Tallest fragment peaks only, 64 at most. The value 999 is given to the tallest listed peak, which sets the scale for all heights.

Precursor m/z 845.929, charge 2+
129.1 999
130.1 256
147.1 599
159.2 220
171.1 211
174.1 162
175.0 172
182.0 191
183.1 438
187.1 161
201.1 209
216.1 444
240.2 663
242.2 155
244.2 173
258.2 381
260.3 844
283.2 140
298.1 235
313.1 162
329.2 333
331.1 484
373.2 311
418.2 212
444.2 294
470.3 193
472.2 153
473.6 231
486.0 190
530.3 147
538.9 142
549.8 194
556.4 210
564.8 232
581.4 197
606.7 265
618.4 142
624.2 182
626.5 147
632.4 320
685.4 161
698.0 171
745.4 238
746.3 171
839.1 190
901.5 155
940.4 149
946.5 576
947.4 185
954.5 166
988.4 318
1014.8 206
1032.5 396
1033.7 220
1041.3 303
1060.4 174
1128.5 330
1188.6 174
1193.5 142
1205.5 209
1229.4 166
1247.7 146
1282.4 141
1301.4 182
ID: (+42.01)-ASGADSKGDDLSTAILK
Estimated probability: 0.99
Modifications: acetylation on the N-terminus; Intensity explained: 48%; Cleavages seen: 9 of 16; Organism: Mus musculus; Neutral mass: 1689.843 Da
Interpreted peaks:
ion	m/z
y1-H2O	129.1
y2	260.3
b3-H2O	240.2
y1	147.1
b10	946.5
b2-H2O	183.1
y10	1032.5
b3	258.2
b4	329.2
b12-H2O	1128.5
y6	632.4
y3	373.2
y4 or b5	444.2
y7	745.4
y10 M+1	1033.7
b2	201.1
b10 M+1	947.4
b14-NH3	1301.4
b13-H2O	1229.4
y2-H2O	242.2
y12 or b13	1247.7

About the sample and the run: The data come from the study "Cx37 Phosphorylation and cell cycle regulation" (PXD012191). Derived from Mus musculus. The study maps phosphorylation sites on connexin 37 that regulate growth arrest, proliferation or death. Rat insulinoma cells inducibly expressing mouse Cx37 were induced with doxycycline for 24 h, left untreated or treated with a PKC activator (phorbol ester) or a PKC inhibitor (bisindolylmaleimide), and Cx37 was immunoprecipitated for phosphosite mapping. Acquired on Orbitrap Fusion Lumos. Expect fragment mass errors of up to 0.5 m/z.